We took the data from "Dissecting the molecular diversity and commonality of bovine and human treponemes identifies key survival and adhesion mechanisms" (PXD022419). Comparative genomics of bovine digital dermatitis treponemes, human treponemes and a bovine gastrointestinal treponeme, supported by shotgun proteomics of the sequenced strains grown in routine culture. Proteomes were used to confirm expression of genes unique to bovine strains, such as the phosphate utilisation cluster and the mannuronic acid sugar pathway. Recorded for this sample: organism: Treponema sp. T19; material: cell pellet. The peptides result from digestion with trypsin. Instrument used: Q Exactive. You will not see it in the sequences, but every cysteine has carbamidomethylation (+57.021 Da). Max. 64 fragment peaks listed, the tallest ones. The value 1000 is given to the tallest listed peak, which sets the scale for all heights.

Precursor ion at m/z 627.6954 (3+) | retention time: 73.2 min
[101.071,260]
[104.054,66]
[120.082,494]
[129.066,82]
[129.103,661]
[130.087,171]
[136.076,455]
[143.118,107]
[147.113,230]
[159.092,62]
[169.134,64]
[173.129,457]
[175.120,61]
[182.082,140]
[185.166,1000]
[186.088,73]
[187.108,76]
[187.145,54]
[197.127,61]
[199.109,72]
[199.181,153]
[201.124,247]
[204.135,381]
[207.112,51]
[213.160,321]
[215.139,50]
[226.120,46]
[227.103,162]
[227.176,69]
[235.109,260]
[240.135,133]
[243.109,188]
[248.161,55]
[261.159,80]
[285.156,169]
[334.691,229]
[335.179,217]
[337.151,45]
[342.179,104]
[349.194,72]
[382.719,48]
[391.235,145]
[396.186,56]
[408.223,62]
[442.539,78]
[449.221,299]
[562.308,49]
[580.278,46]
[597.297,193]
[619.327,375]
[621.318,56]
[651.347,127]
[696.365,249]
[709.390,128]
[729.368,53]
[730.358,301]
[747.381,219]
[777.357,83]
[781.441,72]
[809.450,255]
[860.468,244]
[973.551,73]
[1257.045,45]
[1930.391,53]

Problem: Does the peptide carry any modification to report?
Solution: None to report.

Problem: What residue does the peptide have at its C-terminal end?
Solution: That is lysine (K).

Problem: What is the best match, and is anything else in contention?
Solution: VLPEKNQVIIQGINMGK [confident]

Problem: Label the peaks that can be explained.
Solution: 101.071 (Q immonium) | 104.054 (M immonium) | 129.103 (y1-H2O) | 130.087 (y1-NH3) | 147.113 (y1) | 185.166 (a2) | 187.108 (y2-NH3) | 204.135 (y2) | 213.160 (b2) | 285.156 (internal-GIN) | 335.179 (y3) | 342.179 (internal-NQV) | 449.221 (y4) | 562.308 (y5) | 597.297 (internal-PEKNQ) | 619.327 (y6) | 730.358 (y7-NH3) | 747.381 (y7) | 809.450 (b7) | 860.468 (y8) | 973.551 (y9)

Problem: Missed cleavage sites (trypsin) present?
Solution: The enzyme failed to cut after K5, giving a count of 1.